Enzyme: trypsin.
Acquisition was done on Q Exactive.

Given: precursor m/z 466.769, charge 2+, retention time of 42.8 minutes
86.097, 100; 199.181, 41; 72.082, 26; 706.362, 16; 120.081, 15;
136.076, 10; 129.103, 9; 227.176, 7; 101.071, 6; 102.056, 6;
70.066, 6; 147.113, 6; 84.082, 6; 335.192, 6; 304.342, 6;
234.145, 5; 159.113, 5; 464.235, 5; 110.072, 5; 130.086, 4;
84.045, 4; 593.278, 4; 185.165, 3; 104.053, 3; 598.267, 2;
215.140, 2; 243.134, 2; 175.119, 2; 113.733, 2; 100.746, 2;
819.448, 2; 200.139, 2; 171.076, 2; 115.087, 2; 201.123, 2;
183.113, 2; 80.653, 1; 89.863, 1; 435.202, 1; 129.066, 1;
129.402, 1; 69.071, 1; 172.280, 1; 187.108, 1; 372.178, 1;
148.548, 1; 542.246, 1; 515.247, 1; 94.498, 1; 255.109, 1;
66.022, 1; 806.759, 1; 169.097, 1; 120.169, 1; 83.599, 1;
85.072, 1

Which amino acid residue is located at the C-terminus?
K, that is, lysine.

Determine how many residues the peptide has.
Residues: 8.

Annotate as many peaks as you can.
m/z 147.113: y1 +K
m/z 234.145: y2 +S
m/z 335.192: y3 +T
m/z 464.235: y4 +E
m/z 593.278: y5 +E
m/z 706.362: y6 +L
m/z 819.448: y7 +I
m/z 227.176: b2 +LI
m/z 129.103: y1-H2O
m/z 130.086: y1-NH3
m/z 199.181: a2
m/z 215.140: int. LE-CO
m/z 243.134: int. LE
m/z 372.178: int. LEE
m/z 84.045: imm(E-H2O)
m/z 84.082: imm(K-NH3)
m/z 86.097: imm(L/I)
m/z 102.056: imm(E)

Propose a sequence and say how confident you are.
LILEETSK
Certainty: secure, 99%

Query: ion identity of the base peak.
m/z 86.097 is due to imm(L/I), that is, the immonium ion of leucine or isoleucine.